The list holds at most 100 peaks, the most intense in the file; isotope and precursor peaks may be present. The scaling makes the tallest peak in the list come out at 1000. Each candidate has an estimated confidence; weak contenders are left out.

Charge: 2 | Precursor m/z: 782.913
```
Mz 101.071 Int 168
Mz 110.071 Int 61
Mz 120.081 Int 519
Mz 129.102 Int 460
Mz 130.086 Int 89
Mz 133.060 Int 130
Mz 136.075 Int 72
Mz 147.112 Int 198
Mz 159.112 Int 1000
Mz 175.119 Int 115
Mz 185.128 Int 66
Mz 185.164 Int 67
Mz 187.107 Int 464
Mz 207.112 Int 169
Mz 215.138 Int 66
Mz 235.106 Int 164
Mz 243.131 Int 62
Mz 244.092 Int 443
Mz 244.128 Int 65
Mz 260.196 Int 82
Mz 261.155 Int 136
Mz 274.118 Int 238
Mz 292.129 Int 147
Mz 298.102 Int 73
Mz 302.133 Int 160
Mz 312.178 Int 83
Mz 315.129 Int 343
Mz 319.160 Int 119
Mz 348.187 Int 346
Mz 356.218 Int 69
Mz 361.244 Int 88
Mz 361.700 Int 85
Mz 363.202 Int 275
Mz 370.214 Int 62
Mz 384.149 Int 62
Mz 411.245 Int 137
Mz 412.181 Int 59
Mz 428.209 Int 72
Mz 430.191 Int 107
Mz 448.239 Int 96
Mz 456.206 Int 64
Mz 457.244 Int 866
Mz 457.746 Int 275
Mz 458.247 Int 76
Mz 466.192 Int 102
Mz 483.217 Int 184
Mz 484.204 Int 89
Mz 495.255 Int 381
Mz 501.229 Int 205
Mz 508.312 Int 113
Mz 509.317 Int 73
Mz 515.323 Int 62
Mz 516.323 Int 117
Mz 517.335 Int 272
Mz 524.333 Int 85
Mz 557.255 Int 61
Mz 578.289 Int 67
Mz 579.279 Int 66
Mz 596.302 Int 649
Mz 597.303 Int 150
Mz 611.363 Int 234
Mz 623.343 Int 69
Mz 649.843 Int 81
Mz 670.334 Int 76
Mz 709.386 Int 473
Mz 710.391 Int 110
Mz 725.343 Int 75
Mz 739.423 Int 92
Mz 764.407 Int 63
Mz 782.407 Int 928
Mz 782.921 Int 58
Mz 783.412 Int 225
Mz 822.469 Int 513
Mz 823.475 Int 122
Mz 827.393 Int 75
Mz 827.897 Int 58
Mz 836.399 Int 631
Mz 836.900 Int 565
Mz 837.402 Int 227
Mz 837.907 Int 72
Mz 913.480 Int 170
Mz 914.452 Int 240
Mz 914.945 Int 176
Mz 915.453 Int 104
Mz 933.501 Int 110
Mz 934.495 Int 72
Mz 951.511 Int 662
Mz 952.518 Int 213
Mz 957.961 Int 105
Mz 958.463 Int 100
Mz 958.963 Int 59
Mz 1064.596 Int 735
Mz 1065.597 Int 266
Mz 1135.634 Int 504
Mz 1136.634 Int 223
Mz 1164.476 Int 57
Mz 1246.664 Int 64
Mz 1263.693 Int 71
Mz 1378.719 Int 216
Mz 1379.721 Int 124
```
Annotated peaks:
m/z 147.112: y1
m/z 261.155: y2
m/z 348.187: y3
m/z 495.255: y4
m/z 596.302: y5
m/z 709.386: y6
m/z 822.469: y7
m/z 951.511: y8
m/z 1064.596: y9
m/z 1135.634: y10
m/z 1263.693: y11
m/z 1378.719: y12
m/z 187.107: b2
m/z 302.133: b3
m/z 430.191: b4
m/z 501.229: b5
m/z 129.102: y1-H2O
m/z 130.086: y1-NH3
m/z 244.128: y2-NH3
m/z 578.289: y5-H2O
m/z 579.279: y5-NH3
m/z 933.501: y8-H2O
m/z 1246.664: y11-NH3
m/z 623.343: y11-H2O²⁺
m/z 412.181: b4-H2O
m/z 483.217: b5-H2O
m/z 484.204: b5-NH3
m/z 725.343: b7-H2O
m/z 159.112: a2
m/z 185.128: int AL
m/z 207.112: int FS-CO
m/z 215.138: int LT
m/z 235.106: int FS
m/z 244.092: int DQ
m/z 315.129: int DQA
m/z 356.218: int LEL
m/z 101.071: imm(Q)
m/z 120.081: imm(F)
m/z 597.303: y5 isotope
m/z 710.391: y6 isotope
m/z 823.475: y7 isotope
m/z 952.518: y8 isotope
m/z 1065.597: y9 isotope
m/z 1136.634: y10 isotope
m/z 1379.721: y12 isotope
Best match: SVDQALELLTFSNK, probability 99%
Chemical formula: C69H113N17O24; Calculated mass: 1563.8144 Da; Backbone bonds with an ion: 12 of 13; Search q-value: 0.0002; Residues whose order the peaks leave open: S1-V2

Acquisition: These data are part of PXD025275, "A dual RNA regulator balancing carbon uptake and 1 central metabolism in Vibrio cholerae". Species sampled: Vibrio cholerae O1 biovar El Tor str. N16961. Sample conditions: material: cell lysate immunoprecipitate; genotype: wild type with SPA-tagged vcdP over-expression plasmid; treatment: anti-FLAG pull-down; medium: LB; time: mid-log phase. Proteins were cut into peptides with trypsin. Run on Q Exactive Plus, fragmented with HCD.